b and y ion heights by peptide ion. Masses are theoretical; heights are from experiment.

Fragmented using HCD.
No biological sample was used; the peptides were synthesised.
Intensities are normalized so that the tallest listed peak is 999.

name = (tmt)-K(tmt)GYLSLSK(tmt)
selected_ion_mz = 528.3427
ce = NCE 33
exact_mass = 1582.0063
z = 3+
peak_mz & RelativeIntensity & annotation \\
404.260 & 999 & b3++ \\
504.318 & 959 & b5++ \\
460.802 & 829 & b4++ \\
463.308 & 689 & y2 \\
663.424 & 619 & y4 \\
560.860 & 509 & b6++ \\
576.392 & 330 & y3 \\
376.276 & 300 & y1 \\
776.508 & 220 & y5 \\
604.376 & 200 & b7++ \\
294.218 & 170 & b1++ \\
322.728 & 140 & b2++ \\
996.593 & 90 & y7 \\
587.428 & 50 & b1 \\
807.513 & 50 & b3 \\
920.597 & 50 & b4 \\
939.571 & 50 & y6 \\
1007.629 & 40 & b5 \\
1120.713 & 30 & b6 \\

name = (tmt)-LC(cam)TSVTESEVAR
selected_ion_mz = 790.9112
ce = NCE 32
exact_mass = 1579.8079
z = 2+
peak_mz & RelativeIntensity & annotation \\
790.433 & 999 & b5 \\
1238.568 & 350 & y11 \\
343.254 & 260 & b1 \\
175.119 & 250 & y1 \\
561.299 & 210 & y5 \\
1236.598 & 200 & b9 \\
345.224 & 160 & y3 \\
1020.523 & 160 & b7 \\
1078.537 & 130 & y10 \\
503.285 & 120 & b2 \\
977.490 & 120 & y9 \\
1406.703 & 120 & b11 \\
891.481 & 110 & b6 \\
691.365 & 90 & b4 \\
604.333 & 80 & b3 \\
1335.666 & 80 & b10 \\
1107.555 & 60 & b8 \\
890.458 & 50 & y8 \\
246.156 & 40 & y2 \\
690.342 & 30 & y6 \\
474.267 & 20 & y4 \\

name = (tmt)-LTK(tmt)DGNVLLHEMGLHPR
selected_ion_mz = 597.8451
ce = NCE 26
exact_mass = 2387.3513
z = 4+
peak_mz & RelativeIntensity & annotation \\
650.405 & 999 & b8++ \\
706.948 & 916 & b9++ \\
593.863 & 833 & b7++ \\
544.329 & 541 & b6++ \\
839.419 & 541 & y7 \\
560.335 & 458 & b11+++ \\
710.377 & 458 & y6 \\
488.743 & 333 & y8++ \\
579.336 & 333 & y5 \\
517.320 & 250 & b10+++ \\
976.478 & 250 & y8 \\
272.172 & 166 & y2 \\
175.119 & 125 & y1 \\
458.797 & 125 & b4++ \\
409.231 & 83 & y3 \\
487.308 & 83 & b5++ \\
604.015 & 83 & b12+++ \\
623.022 & 83 & b13+++ \\
1089.562 & 83 & y9 \\

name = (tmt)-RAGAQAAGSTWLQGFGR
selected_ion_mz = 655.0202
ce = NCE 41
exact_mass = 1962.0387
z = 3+
peak_mz & RelativeIntensity & annotation \\
357.216 & 999 & b5++ \\
677.373 & 869 & y6 \\
436.230 & 759 & y4 \\
564.289 & 669 & y5 \\
392.735 & 649 & b6++ \\
456.764 & 519 & b8++ \\
175.119 & 420 & y1 \\
863.452 & 420 & y7 \\
500.280 & 400 & b9++ \\
428.254 & 380 & b7++ \\
550.804 & 370 & b10++ \\
713.426 & 260 & b5 \\
585.367 & 230 & b4 \\
1108.553 & 230 & y10 \\
293.187 & 190 & b4++ \\
643.844 & 190 & b11++ \\
232.140 & 180 & y2 \\
964.500 & 180 & y8 \\
784.463 & 170 & b6 \\
1100.601 & 130 & b10 \\
1179.591 & 130 & y11 \\
1051.532 & 100 & y9 \\
386.271 & 90 & b1 \\
912.521 & 90 & b8 \\
855.500 & 70 & b7 \\
193.639 & 60 & b1++ \\
257.669 & 60 & b3++ \\
700.386 & 60 & b12++ \\
999.553 & 60 & b9 \\
514.330 & 50 & b3 \\
1250.628 & 50 & y12 \\
482.754 & 30 & y8++ \\
1286.680 & 30 & b11 \\

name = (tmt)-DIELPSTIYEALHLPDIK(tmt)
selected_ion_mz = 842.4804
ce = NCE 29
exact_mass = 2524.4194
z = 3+
peak_mz & RelativeIntensity & annotation \\
701.440 & 999 & y4 \\
913.001 & 350 & b14++ \\
856.459 & 340 & b13++ \\
913.517 & 320 & y14++ \\
814.524 & 270 & y5 \\
489.360 & 250 & y2 \\
700.408 & 220 & b4 \\
951.582 & 180 & y6 \\
376.276 & 170 & y1 \\
1574.852 & 160 & b12 \\
1098.624 & 120 & b8 \\
1461.767 & 90 & b11 \\
476.295 & 60 & y6++ \\
587.324 & 60 & b3 \\
985.540 & 60 & b7 \\
1064.667 & 40 & y7 \\
458.281 & 30 & b2 \\
604.387 & 30 & y3 \\
821.474 & 30 & y12++ \\
970.059 & 30 & y15++ \\
1261.688 & 30 & b9 \\
1390.730 & 30 & b10 \\
345.197 & 20 & b1 \\
568.355 & 20 & y8++ \\
884.493 & 20 & b6 \\

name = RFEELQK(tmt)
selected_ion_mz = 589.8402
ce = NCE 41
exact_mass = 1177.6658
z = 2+
peak_mz & RelativeIntensity & annotation \\
1022.572 & 999 & y6 \\
376.276 & 639 & y1 \\
504.334 & 380 & y2 \\
562.262 & 320 & b4 \\
617.418 & 130 & y3 \\
746.461 & 130 & y4 \\
875.504 & 130 & y5 \\
433.219 & 120 & b3 \\
803.405 & 120 & b6 \\
675.346 & 90 & b5 \\

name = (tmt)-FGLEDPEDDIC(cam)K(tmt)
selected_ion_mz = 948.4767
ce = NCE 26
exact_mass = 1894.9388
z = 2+
peak_mz & RelativeIntensity & annotation \\
791.414 & 999 & b5 \\
1105.540 & 749 & y7 \\
649.390 & 210 & y3 \\
764.417 & 200 & y4 \\
676.387 & 130 & b4 \\
1132.536 & 130 & b8 \\
1247.563 & 110 & b9 \\
377.239 & 90 & b1 \\
536.306 & 80 & y2 \\
547.344 & 80 & b3 \\
1220.567 & 80 & y8 \\
376.276 & 70 & y1 \\
434.260 & 40 & b2 \\
879.444 & 40 & y5 \\
1349.609 & 40 & y9 \\
1519.715 & 40 & y11 \\
1017.509 & 30 & b7 \\
1520.678 & 30 & b11 \\
1360.647 & 20 & b10 \\

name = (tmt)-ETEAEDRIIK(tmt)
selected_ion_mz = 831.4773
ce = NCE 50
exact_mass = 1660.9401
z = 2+
peak_mz & RelativeIntensity & annotation \\
359.213 & 999 & b1 \\
589.303 & 959 & b3 \\
376.276 & 789 & y1 \\
904.410 & 659 & b6 \\
460.260 & 480 & b2 \\
489.360 & 420 & y2 \\
660.340 & 340 & b4 \\
602.444 & 280 & y3 \\
789.383 & 260 & b5 \\
758.545 & 250 & y4 \\
1060.511 & 70 & b7 \\
873.572 & 60 & y5 \\

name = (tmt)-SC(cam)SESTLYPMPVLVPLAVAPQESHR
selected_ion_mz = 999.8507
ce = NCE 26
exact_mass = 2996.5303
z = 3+
peak_mz & RelativeIntensity & annotation \\
1204.643 & 999 & y11 \\
1157.535 & 639 & b8 \\
602.825 & 370 & y11++ \\
1385.628 & 290 & b10 \\
994.471 & 280 & b7 \\
753.364 & 160 & y6 \\
824.401 & 120 & y7 \\
923.469 & 110 & y8 \\
1303.712 & 100 & y12 \\
693.307 & 90 & b4 \\
806.962 & 80 & y15++ \\
921.009 & 70 & y17++ \\
652.359 & 60 & y12++ \\
1612.917 & 60 & y15 \\
1793.901 & 60 & b14 \\
881.387 & 40 & b6 \\
1416.796 & 40 & y13 \\
1107.591 & 30 & y10 \\
1581.749 & 30 & b12 \\
708.902 & 20 & y13++ \\
1002.540 & 20 & y18++ \\
1694.833 & 20 & b13 \\
175.119 & 10 & y1 \\
1841.010 & 10 & y17 \\

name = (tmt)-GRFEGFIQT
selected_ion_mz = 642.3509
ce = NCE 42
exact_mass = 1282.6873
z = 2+
peak_mz & RelativeIntensity & annotation \\
923.494 & 999 & b6 \\
462.250 & 822 & b6++ \\
776.425 & 532 & b5 \\
388.716 & 516 & b5++ \\
360.206 & 370 & b4++ \\
518.792 & 290 & b7++ \\
120.066 & 242 & y1 \\
719.404 & 210 & b4 \\
1036.578 & 193 & b7 \\
582.822 & 161 & b8++ \\
443.293 & 145 & b2 \\
248.124 & 81 & y2 \\
287.192 & 64 & b1 \\